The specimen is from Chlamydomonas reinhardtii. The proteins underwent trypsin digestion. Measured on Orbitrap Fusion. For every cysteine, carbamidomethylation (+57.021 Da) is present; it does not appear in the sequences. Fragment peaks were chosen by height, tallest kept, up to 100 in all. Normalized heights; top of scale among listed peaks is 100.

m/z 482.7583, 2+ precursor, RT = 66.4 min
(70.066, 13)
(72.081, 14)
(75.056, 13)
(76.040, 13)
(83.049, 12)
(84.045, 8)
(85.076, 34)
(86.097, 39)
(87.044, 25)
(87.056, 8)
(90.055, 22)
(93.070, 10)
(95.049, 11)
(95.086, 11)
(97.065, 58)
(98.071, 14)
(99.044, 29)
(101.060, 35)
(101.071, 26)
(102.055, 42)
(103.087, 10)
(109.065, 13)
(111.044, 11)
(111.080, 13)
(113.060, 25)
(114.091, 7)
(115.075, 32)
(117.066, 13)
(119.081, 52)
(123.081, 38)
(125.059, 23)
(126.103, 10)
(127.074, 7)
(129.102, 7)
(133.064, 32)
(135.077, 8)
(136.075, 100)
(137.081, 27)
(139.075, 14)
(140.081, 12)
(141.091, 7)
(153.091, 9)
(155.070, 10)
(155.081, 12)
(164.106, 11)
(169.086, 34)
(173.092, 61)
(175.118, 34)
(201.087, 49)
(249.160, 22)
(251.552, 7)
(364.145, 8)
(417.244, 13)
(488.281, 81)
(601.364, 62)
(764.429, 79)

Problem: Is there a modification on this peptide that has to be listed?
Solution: None to report.

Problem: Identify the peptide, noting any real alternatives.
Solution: AEYLALER [very strong]

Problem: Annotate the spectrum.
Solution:
m/z 84.045: immonium E-18
m/z 86.097: immonium L/I
m/z 102.055: immonium E
m/z 136.075: immonium Y
m/z 173.092: a2
m/z 175.118: y1
m/z 201.087: b2
m/z 364.145: b3
m/z 417.244: y3
m/z 488.281: y4
m/z 601.364: y5
m/z 764.429: y6

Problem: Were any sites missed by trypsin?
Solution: Zero missed sites.

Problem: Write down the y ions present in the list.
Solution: y1, y3, y4, y5 and y6.

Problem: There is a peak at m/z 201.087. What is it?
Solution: At m/z 201.087 the ion is b2, which denotes the first 2 residues (AE), charge 1+.

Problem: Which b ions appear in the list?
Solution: b2 and b3.